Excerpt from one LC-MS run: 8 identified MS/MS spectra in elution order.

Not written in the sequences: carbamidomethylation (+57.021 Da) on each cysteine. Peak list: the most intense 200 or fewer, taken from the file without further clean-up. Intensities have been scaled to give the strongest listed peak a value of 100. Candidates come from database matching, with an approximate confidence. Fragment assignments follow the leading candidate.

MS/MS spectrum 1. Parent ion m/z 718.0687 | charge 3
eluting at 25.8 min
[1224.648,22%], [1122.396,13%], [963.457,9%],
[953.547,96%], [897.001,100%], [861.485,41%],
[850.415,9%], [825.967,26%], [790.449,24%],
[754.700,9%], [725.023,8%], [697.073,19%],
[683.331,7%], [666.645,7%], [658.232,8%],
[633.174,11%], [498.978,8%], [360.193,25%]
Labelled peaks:
y17(2+): 897.001
y18(2+): 953.547
y16(2+): 861.485
y15(2+): 825.967
b3: 360.193
y14(2+): 790.449
Possible peptides:
* M(ox)VIAAAGAVKHEEVVEQVKK (highly likely, 90%)

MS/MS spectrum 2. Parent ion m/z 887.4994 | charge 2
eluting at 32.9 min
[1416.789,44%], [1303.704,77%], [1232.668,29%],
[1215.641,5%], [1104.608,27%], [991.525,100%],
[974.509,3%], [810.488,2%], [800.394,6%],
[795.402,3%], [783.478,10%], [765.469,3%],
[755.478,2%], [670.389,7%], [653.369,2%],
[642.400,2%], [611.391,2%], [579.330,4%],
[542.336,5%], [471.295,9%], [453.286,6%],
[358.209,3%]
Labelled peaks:
y9: 991.525
y12: 1303.704
y13: 1416.789
y11: 1232.668
y10: 1104.608
b8: 783.478
b5: 471.295
b7: 670.389
b5-18: 453.286
b6: 542.336
y11-17: 1215.641
y5: 579.330
b4: 358.209
y7: 795.402
b8-18: 765.469
a8: 755.478
b7-17: 653.369
a7: 642.400
Possible peptides:
* ATGKIAQIPVSEAYLGR (highly likely, 90%)

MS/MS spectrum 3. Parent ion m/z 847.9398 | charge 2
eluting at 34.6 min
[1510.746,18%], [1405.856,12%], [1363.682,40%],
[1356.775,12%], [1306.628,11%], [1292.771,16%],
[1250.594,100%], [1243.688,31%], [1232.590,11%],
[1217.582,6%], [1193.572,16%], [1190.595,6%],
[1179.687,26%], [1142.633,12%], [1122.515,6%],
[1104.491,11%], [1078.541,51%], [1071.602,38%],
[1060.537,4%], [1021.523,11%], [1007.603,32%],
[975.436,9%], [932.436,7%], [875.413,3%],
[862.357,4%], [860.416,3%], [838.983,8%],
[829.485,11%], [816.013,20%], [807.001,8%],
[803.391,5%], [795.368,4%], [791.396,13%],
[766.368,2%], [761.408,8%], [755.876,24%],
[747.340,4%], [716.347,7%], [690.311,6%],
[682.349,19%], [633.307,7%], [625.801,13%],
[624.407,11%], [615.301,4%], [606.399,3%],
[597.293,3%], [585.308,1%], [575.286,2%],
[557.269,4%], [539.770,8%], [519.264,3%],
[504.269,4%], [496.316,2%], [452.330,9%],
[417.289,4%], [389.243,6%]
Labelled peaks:
y11: 1250.594
y9: 1078.541
y12: 1363.682
y13(2+): 755.876
y12(2+): 682.349
y13: 1510.746
y10: 1193.572
y14(2+): 791.396
y11(2+): 625.801
y11-18: 1232.590
b12: 1306.628
y8: 1021.523
y6: 761.408
y9(2+): 539.770
y5: 633.307
y3: 389.243
y4: 504.269
y5-18: 615.301
y9-18: 1060.537
y10(2+): 597.293
b14-17(2+): 766.368
Possible peptides:
* IAFIGDGPYKEDLEK (almost certain, 99%)

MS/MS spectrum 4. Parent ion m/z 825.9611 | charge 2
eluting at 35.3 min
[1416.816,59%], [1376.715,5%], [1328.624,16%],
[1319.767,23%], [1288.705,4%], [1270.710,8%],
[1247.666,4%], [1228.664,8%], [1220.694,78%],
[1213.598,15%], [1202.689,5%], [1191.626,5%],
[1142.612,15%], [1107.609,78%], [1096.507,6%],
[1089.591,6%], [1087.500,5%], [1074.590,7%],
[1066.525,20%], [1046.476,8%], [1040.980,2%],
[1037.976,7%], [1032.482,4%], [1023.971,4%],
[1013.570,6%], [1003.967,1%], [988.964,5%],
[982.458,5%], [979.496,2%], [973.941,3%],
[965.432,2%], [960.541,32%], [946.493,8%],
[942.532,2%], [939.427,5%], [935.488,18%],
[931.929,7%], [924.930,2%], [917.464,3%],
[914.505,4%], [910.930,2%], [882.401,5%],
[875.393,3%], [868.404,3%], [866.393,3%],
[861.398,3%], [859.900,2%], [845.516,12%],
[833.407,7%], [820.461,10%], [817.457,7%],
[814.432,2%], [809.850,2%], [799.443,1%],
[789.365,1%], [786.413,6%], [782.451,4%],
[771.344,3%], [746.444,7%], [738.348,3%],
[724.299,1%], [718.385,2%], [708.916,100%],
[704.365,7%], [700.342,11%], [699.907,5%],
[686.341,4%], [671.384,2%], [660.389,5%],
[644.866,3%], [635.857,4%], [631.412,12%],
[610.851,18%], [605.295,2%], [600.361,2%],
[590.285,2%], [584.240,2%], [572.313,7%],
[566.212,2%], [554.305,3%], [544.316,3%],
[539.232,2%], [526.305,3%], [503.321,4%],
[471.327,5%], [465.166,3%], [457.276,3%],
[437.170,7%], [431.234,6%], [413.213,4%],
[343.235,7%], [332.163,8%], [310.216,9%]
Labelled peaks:
y12(2+): 708.916
y9: 1107.609
y10: 1220.694
y12: 1416.816
y8: 960.541
y11: 1319.767
y10(2+): 610.851
y5: 631.412
y7: 845.516
internal PVL: 310.216
b3: 332.163
precursor-17(2+): 817.457
y6: 746.444
internal PVLFD: 572.313
b4: 431.234
y9-18: 1089.591
y11(2+): 660.389
y10-18: 1202.689
b12: 1376.715
y12-18(2+): 699.907
b11: 1247.666
y13(2+): 782.451
y4: 503.321
b5: 544.316
b5-18: 526.305
y9(2+): 554.305
internal PVLFDV: 671.384
y8-18: 942.532
Possible peptides:
* SFPVLFDVDKVEKK (almost certain, 99%)

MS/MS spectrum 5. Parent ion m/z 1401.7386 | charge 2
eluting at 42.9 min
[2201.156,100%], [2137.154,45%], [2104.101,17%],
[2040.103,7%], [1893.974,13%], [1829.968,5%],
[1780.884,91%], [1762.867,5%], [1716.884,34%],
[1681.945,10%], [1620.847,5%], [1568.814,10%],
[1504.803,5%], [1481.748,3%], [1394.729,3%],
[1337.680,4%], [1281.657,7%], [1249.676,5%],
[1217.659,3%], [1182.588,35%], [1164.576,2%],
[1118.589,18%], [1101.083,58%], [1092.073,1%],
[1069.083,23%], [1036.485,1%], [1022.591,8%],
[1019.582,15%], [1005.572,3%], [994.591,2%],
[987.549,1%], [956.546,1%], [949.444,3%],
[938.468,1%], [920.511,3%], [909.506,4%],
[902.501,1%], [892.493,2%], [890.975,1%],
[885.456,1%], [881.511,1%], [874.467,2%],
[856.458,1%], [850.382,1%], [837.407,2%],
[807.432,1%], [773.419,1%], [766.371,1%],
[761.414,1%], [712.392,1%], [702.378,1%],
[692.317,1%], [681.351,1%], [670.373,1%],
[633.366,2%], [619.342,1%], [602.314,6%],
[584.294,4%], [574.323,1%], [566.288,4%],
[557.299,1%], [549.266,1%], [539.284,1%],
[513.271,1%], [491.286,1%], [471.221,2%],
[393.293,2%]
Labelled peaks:
y21: 2201.156
y17: 1780.884
y21(2+): 1101.083
y21-64: 2137.154
y11: 1182.588
y17-64: 1716.884
y21-64(2+): 1069.083
y11-64: 1118.589
y20: 2104.101
y18: 1893.974
y15: 1568.814
b10: 1022.591
y12: 1281.657
y20-64: 2040.103
b6: 602.314
y18-64: 1829.968
y17-18: 1762.867
b15-17: 1504.803
b9: 909.506
b6-18: 584.294
b12-17: 1217.659
y13: 1394.729
y14: 1481.748
b10-17: 1005.572
internal PPLLPD: 633.366
a10: 994.591
y8: 837.407
b9-17: 892.493
y9-64: 874.467
y11-18: 1164.576
b5-18: 471.221
y21-18(2+): 1092.073
y9: 938.468
y5: 491.286
y7-64: 702.378
a6: 574.323
b7-18: 681.351
y7: 766.371
y8-64: 773.419
a9: 881.511
y6: 619.342
Possible peptides:
* ATTTNLPPLLPDSSIVPFTAM(ox)QSAVSK (almost certain, 99%)

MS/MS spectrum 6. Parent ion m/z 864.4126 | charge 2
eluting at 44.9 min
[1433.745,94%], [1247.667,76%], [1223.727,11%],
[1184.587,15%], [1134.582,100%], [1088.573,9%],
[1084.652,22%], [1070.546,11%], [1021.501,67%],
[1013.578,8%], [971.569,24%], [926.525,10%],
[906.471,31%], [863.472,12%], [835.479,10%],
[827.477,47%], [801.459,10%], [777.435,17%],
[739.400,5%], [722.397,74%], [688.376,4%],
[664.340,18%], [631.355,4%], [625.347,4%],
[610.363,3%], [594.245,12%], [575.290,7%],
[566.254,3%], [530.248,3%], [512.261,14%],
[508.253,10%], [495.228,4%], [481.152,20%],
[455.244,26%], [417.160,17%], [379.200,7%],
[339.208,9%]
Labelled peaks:
y10: 1134.582
y12: 1433.745
y11: 1247.667
y9: 1021.501
y8: 906.471
b3: 481.152
y6: 664.340
b3-64: 417.160
y7: 777.435
b4: 594.245
y4: 508.253
b4-64: 530.248
Possible peptides:
* M(ox)M(ox)WLIDELGVEGFR (almost certain, 99%)

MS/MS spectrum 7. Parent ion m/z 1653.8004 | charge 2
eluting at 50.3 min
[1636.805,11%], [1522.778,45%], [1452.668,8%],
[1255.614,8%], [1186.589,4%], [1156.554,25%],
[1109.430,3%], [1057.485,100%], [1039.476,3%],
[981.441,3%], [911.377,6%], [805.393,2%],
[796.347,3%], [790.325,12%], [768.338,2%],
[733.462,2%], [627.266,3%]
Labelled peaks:
y9: 1057.485
y14: 1522.778
y10: 1156.554
y6: 790.325
y11: 1255.614
b12: 1452.668
b8: 981.441
y9-18: 1039.476
y5: 627.266
Possible peptides:
* TIDNFFNETEQLAFNPGLVVPGIYYSDDK (highly likely, 90%)

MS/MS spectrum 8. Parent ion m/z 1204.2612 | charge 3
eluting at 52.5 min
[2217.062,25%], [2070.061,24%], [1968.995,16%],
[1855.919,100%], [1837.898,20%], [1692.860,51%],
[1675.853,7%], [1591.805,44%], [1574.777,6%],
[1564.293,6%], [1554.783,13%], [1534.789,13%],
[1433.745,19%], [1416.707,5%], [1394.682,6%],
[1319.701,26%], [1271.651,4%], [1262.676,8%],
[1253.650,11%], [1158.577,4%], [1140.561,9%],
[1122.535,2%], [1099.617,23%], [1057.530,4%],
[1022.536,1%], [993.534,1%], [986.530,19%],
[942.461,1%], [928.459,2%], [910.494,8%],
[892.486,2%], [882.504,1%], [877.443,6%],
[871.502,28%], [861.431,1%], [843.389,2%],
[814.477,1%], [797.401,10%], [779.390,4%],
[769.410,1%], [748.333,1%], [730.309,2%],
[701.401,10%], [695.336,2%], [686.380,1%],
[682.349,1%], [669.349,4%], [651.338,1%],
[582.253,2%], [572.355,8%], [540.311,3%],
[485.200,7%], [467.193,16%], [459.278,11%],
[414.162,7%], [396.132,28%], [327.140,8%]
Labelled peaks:
y17: 1855.919
y16: 1692.860
y15: 1591.805
y8: 871.502
y12: 1319.701
y20: 2217.062
y19: 2070.061
y10: 1099.617
y17-18: 1837.898
y13: 1433.745
y9: 986.530
y18: 1968.995
b5-18: 467.193
y14: 1534.789
y28-18(2+): 1554.783
y6: 701.401
y11: 1262.676
y5: 572.355
b4: 414.162
b5: 485.200
y16-17: 1675.853
y15-17: 1574.777
b13: 1394.682
b9-18: 877.443
y13-17: 1416.707
internal PLTVEE: 669.349
b7: 695.336
y17(2+): 928.459
b6: 582.253
y7: 814.477
y12-18(2+): 651.338
Possible peptides:
* (pyro)-QSQSAPLTVEEQIM(ox)TIYTGTNGYLDGLEIGQVR (almost certain, 99%)

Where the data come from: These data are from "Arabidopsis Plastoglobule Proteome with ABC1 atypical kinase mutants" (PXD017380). Sample origin: Arabidopsis thaliana. Sample conditions: strain: Col-0; time: 2.5 weeks growth; medium: soil, 16 hour photoperiod. Proteins were subjected to digestion with trypsin. MS used: Q Exactive.